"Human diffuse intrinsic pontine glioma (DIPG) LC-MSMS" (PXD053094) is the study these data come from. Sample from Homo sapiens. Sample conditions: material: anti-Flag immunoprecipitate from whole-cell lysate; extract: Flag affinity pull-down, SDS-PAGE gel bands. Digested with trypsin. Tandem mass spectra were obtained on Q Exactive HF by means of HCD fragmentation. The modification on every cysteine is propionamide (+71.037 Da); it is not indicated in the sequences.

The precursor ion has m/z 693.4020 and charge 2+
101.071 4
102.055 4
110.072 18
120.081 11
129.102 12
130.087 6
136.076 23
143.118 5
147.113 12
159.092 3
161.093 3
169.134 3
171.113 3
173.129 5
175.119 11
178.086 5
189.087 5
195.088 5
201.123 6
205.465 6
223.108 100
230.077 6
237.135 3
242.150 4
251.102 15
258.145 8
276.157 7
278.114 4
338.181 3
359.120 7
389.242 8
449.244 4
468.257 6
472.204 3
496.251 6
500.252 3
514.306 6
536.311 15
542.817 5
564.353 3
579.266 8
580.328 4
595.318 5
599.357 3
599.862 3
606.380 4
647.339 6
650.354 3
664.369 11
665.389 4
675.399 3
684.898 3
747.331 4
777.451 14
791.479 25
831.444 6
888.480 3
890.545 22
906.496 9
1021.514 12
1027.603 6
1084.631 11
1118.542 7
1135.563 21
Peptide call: TSIGHVVQLLYR (0.99)
Formula: C63H104N18O17
Calculated mass: 1384.7827 Da
Mass error: +4.9 ppm
Share of listed intensity explained: 31%
Cleavages seen: 8 of 11
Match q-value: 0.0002
Order not shown by the fragments: T1-S2, V7-Q8
Ion assignments: imm Q 101.071 | imm H 110.072 | imm Y 136.076 | a2 161.093 | y1 175.119 | b2 189.087 | int. SIG 258.145 | y2 338.181 | a5 468.257 | b5 496.251 | y8^2+ 514.306 | y9^2+ 542.817 | y4 564.353 | b6 595.318 | y10^2+ 599.357 | y10^2+ isotope 599.862 | y6 791.479 | y7 890.545 | y8 1027.603 | y9 1084.631